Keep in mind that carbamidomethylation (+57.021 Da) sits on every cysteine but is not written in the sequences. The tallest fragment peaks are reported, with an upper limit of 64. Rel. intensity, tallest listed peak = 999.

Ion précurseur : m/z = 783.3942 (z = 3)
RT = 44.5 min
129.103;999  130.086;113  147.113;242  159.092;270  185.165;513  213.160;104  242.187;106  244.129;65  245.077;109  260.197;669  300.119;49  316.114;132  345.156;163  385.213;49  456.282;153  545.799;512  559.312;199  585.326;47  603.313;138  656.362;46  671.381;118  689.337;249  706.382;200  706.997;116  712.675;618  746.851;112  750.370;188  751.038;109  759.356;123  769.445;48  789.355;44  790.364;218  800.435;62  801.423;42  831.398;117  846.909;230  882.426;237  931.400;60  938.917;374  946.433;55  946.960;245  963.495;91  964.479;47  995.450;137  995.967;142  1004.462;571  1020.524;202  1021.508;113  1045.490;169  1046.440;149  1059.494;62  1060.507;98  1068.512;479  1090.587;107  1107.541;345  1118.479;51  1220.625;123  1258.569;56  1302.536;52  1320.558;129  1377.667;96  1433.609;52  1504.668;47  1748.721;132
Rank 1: VIKDEALSDGDDLRDFPSDLK (very strong, 99%)
Chemical formula: C101H162N26O38; Precursor mass error: +2.7 ppm; Backbone bonds with an ion: 15 of 20; Source protein: DNA repair protein complementing XP-C cells (XPC, Q01831); Position in protein: 87-107; Species: Homo sapiens; Observed mass: 2347.161 Da
Assignments:
147.11 → y1+ +K
260.20 → y2+ +L
559.31 → y5+ +PSD
706.38 → y6+ +F
1090.59 → y9+ +LRD
545.80 → y9++
603.31 → y10++ +D
1377.67 → y12+ +GD
689.34 → y12++
746.85 → y13++ +D
790.36 → y14++ +S
846.91 → y15++ +L
882.43 → y16++ +A
1004.46 → y18++ +DE
1068.51 → y19++ +K
712.68 → y19+++
750.37 → y20+++ +I
213.16 → b2+ +VI
456.28 → b4+ +KD
585.33 → b5+ +E
656.36 → b6+ +A
769.45 → b7+ +L
129.10 → y1-H2O+
130.09 → y1-NH3+
242.19 → y2-H2O+
995.45 → y18-H2O++
185.17 → a2+
244.13 → int. KD
245.08 → int. DE
300.12 → int. PSD
316.11 → int. DEA

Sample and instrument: Organism(s): Homo sapiens. Digestion: trypsin. Tandem mass spectra were obtained by HCD.